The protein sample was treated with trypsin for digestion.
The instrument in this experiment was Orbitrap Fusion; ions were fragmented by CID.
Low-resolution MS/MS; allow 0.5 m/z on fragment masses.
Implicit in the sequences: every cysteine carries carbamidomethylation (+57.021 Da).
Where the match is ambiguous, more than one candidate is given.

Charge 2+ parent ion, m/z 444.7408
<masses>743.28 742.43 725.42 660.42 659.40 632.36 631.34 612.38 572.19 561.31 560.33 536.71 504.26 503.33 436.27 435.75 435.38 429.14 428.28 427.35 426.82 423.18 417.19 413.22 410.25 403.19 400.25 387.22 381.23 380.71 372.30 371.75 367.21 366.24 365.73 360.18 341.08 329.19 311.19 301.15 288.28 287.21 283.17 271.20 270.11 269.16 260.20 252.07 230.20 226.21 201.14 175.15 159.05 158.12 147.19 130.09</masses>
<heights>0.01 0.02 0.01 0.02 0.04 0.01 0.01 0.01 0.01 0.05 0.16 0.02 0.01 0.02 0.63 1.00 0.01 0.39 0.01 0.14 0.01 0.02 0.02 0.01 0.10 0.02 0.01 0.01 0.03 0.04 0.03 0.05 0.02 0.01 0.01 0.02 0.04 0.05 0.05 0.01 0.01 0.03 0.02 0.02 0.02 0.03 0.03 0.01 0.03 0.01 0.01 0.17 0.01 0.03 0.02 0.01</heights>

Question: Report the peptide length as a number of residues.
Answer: The peptide is 9 residues long.

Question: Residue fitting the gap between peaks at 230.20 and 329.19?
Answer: It works out to 98.99, which fits valine (V) (residue mass 99.07).

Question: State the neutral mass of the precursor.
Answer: The m/z less the proton mass (1.00728), all multiplied by 2, is 887.467 Da.

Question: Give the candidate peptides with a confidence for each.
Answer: {"AGTVGNEIK": "99%"}

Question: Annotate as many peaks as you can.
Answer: y1 = 147.19; b3 = 230.20; y2 = 260.20; b4-H2O = 311.19; b4 = 329.19; y7(2+) = 380.71; precursor-H2O(2+) = 435.75; y5 = 560.33; y5 iso1 = 561.31; y6 = 659.40; y6 iso1 = 660.42

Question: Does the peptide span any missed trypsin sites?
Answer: No missed cleavages.

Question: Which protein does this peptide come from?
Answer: HTH La-type RNA-binding domain-containing protein (AB1Y20_000339, A0AB34K7Y3), residues 16 to 24.

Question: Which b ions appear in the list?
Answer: b3 and b4.

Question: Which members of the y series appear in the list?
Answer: y1, y2, y5, y6 and y7.